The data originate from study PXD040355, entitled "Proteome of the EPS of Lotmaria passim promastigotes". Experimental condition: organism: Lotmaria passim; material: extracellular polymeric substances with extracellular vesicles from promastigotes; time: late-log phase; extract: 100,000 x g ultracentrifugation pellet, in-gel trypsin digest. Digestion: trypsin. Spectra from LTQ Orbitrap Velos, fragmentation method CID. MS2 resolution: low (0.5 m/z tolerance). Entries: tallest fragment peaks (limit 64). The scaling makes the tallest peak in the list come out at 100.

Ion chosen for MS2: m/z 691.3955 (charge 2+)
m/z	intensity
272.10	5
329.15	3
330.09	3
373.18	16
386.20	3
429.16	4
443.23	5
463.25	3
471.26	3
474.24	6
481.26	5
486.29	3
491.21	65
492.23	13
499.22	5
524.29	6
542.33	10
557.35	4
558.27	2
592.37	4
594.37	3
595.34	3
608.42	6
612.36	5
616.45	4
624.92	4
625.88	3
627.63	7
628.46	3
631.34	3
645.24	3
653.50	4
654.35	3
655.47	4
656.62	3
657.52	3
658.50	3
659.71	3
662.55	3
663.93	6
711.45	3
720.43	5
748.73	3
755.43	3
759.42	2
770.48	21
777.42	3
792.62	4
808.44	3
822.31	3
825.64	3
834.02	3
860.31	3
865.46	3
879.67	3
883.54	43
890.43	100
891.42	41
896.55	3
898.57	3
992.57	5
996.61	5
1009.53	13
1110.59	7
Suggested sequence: PSNSILVNALTPR 99%
Formula: C60H104N18O19
Monoisotopic mass: 1380.7725 Da
Explained intensity: 32%
Backbone bonds with an ion: 9 of 12
Order not fixed by the main ion series: P1-N3, P12-R13
Fragment matches: y2 +PR at 272.10, y3 +T at 373.18, y4 +L at 486.29, y5 +A at 557.35, y7 +VN at 770.48, y8 +L at 883.54, y9 +I at 996.61, y10²⁺ +S at 542.33, b4 at 386.20, b5 +I at 499.22, b6 +L at 612.36, b7 +V at 711.45, b9 +NA at 896.55, b10 +L at 1009.53, b11 +T at 1110.59, y8-H2O at 865.46, b5-H2O at 481.26, b6-H2O at 594.37, b6-NH3 at 595.34, b8-NH3 at 808.44, b10-NH3 at 992.57, a5 at 471.26